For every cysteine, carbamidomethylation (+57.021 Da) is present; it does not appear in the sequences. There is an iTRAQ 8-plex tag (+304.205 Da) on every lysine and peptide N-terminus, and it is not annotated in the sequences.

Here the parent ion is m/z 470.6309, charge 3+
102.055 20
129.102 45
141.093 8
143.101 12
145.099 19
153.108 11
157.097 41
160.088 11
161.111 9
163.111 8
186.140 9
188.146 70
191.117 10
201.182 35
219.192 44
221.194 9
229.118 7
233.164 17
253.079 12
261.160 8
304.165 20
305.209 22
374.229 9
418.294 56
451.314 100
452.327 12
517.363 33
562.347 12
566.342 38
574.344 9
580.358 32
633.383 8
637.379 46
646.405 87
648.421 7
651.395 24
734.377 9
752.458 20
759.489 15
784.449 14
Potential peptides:
1. LVELAEK [99%]
Modified residues: only the fixed ones; Elemental formula: C50[13C]14H112N14[15N]2O18; Theoretical neutral mass: 1408.8751 Da; Precursor mass error: -3.0 ppm; Intensity explained: 43%; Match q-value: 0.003; Taxon: Penaeus vannamei; Precursor neutral mass: 1408.871 Da; Order taken from the database: none
Peak identities:
m/z 451.314: y1
m/z 580.358: y2
m/z 651.395: y3
m/z 418.294: b1
m/z 517.363: b2
m/z 646.405: b3
m/z 759.489: b4
m/z 562.347: y2-H2O
m/z 633.383: y3-H2O
m/z 374.229: y4-NH3++
m/z 102.055: imm. E
m/z 305.209: cleaved tag

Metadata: Source species: Penaeus vannamei. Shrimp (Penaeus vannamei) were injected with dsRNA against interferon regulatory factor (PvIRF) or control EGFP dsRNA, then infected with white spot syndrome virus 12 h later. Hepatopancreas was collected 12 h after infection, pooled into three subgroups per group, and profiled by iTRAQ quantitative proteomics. Digest: trypsin. Measurements were performed with Q Exactive HF as the instrument.